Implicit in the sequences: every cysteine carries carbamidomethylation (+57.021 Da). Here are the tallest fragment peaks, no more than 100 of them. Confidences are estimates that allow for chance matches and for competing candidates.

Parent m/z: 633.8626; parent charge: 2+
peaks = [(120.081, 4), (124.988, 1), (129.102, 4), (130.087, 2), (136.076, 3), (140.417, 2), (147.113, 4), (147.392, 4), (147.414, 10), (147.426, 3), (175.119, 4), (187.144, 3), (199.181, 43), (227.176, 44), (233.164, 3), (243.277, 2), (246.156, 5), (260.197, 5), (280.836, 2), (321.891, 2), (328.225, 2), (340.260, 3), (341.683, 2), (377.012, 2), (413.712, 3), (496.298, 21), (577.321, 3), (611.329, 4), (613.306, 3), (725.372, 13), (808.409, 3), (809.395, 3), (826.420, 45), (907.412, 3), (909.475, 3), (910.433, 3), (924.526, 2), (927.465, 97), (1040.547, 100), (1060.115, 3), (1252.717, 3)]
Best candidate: LLLTTNDHIAR
Reliability: almost certain, 99%
Molecular formula: C55H95N17O17 | Monoisotopic mass: 1265.7092 Da | Error: +1.2 ppm | Intensity explained: 84% | Backbone bonds with an ion: 9 of 10 | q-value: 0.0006 | Organism: Trichoplusia ni | Measured neutral mass: 1265.711 Da
Ion assignments: y1+ 175.119, a2+ 199.181, b2+ 227.176, y2+ 246.156, internal-LLT 328.225, b3+ 340.260, y7++ 413.712, y4+ 496.298, y10++ 577.321, y5+ 611.329, y6+ 725.372, y7-H2O+ 808.409, y7-NH3+ 809.395, y7+ 826.420, y8-NH3+ 910.433, y8+ 927.465, y9+ 1040.547

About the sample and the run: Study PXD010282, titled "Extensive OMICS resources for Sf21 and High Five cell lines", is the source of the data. Species in the dataset: Spodoptera frugiperda and Trichoplusia ni. Sample details: strain: High Five; material: cells; extract: tryptic peptides, high pH reversed-phase prefractionated; method: MaxQuant Andromeda peak list, HCD FTMS. The proteins had been digested by trypsin. Fragment peaks have been charge-reduced to 1+ wherever their charge could be determined.